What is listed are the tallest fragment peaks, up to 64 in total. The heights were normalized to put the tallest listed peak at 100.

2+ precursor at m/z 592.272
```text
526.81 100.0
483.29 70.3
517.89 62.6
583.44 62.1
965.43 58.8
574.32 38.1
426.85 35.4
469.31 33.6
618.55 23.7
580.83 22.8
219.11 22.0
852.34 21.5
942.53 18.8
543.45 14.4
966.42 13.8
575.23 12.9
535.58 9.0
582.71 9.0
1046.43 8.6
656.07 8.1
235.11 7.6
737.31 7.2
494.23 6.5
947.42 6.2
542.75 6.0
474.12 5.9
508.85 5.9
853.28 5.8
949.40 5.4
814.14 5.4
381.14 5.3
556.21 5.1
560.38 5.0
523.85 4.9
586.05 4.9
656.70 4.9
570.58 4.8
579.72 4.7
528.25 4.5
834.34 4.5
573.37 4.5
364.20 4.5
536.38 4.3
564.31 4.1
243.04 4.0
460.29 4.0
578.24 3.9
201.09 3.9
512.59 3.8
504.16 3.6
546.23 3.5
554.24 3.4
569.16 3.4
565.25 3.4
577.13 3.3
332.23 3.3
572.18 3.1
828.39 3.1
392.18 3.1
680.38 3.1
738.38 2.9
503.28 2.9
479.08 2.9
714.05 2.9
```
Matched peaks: 219.11 [y2+ +SL]; 332.23 [y3+ +I]; 949.40 [y8+]; 1046.43 [y9+ +P]; 523.85 [y9++]; 235.11 [b2+ +HP]; 574.32 [b5+ +SHD]; 737.31 [b6+ +Y]; 852.34 [b7+ +D]; 426.85 [b7++]; 965.43 [b8+ +I]; 483.29 [b8++]; 526.81 [b9++ +S]; 201.09 [y2-H2O+]; 556.21 [b5-H2O+]; 834.34 [b7-H2O+]; 947.42 [b8-H2O+]; 546.23 [a5+]; 583.44 [prec-H2O++]; 575.23 [b5+ 13C]; 738.38 [b6+ 13C]; 853.28 [b7+ 13C]; 966.42 [b8+ 13C]
Best hit: HPSHDYDISL, 0.99
Chemical formula: C52H74N14O18
Explained intensity: 60%
Backbone bonds with an ion: 7 of 9
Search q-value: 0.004

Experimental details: The sample: run type: standard; material: synthetic tryptic peptide pool. The fragmentation method was CID, and the measurements were made on Orbitrap Fusion ETD. Fragment tolerance: 0.5 m/z. The sample consists of synthetic peptides.